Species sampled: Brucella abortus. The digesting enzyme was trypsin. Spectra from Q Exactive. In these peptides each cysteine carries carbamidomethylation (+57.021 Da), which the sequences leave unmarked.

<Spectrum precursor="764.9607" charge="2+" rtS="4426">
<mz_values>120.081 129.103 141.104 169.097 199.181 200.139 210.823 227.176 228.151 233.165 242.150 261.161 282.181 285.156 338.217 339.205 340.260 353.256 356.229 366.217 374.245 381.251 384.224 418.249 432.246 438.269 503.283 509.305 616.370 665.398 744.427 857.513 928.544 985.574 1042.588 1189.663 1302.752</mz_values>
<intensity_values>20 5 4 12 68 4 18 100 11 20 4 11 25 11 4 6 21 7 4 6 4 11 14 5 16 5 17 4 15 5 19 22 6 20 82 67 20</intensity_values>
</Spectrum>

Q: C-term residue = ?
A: Lysine, i.e. K.

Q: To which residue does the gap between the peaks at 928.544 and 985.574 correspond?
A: The spacing of 57.030 matches glycine (G), whose residue mass is 57.021.

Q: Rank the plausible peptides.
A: LLLFGGAIQLAGEVK (0.99)

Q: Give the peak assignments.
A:
b2: 227.176
y11: 1042.588
a2: 199.181
y12: 1189.663
y8: 857.513
b3: 340.260
y13: 1302.752
y10: 985.574
Imm-F: 120.081
internal LF-CO: 233.165
y7: 744.427
y5: 503.283
y4: 432.246
y6: 616.370
internal LF: 261.161
y9: 928.544
y1-H2O: 129.103
internal IQ: 242.150
internal LLF: 374.245

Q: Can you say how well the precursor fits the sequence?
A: Calc. m/z 764.9585, error +2.9 ppm.

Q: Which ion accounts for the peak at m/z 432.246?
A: That peak, m/z 432.246, is y4: the last 4 residues (GEVK), charge 1+.

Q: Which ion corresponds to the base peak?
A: The signal at m/z 227.176 is annotated b2: the first 2 residues (LL), charge 1+.

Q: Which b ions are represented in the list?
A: b2 and b3.